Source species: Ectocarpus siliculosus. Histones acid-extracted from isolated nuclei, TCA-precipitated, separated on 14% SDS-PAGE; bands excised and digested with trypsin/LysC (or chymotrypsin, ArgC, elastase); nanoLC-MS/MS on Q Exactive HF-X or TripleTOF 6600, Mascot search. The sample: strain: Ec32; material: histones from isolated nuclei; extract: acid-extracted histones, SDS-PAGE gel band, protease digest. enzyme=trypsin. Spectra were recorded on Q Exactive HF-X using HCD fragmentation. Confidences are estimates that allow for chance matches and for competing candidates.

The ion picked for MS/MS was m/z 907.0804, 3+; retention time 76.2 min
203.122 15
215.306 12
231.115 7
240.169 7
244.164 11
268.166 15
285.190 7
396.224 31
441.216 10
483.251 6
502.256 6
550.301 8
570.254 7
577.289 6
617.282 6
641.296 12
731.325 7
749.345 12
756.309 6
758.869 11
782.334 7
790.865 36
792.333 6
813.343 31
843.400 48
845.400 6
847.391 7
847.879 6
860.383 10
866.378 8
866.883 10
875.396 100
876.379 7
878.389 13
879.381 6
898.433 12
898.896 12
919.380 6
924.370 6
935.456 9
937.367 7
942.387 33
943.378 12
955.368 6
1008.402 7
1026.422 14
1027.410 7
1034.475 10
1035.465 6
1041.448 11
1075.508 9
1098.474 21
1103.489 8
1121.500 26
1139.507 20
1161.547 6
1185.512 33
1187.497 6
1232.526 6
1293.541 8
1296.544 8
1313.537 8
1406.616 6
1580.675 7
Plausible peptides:
1. GGSTGYDM(+15.99)AVALPGLQSGVEGDAEM(+15.99)FK 90%
Modifications: oxidation on M8 and oxidation on M25
Elemental formula: C115H179N29O43S2
Calculated mass: 2718.2153 Da
Bond coverage: 12 of 26
Source protein: Manganese stabilising protein (PsbO, D8LG03)
Neutral mass: 2718.219 Da
Ion assignments:
ion	m/z
internal LPG	268.166
internal PGLQ	396.224
y(3)	441.216
internal PGLQS	483.251
y(4)	570.254
y(5)	641.296
y(7)-CH4SO	749.345
y(6)	756.309
y(15)-CH4SO^2	758.869
y(15)^2	790.865
y(7)	813.343
y(8)-CH4SO	878.389
y(8)-H2O	924.370
b(10)-H2O	937.367
y(8)	942.387
b(10)	955.368
b(11)-H2O	1008.402
b(11)	1026.422
y(10)-CH4SO	1034.475
y(9)	1041.448
b(12)-CH4SO	1075.508
y(10)	1098.474
b(12)-H2O	1121.500
b(12)	1139.507
y(11)	1185.512
y(12)-NH3	1296.544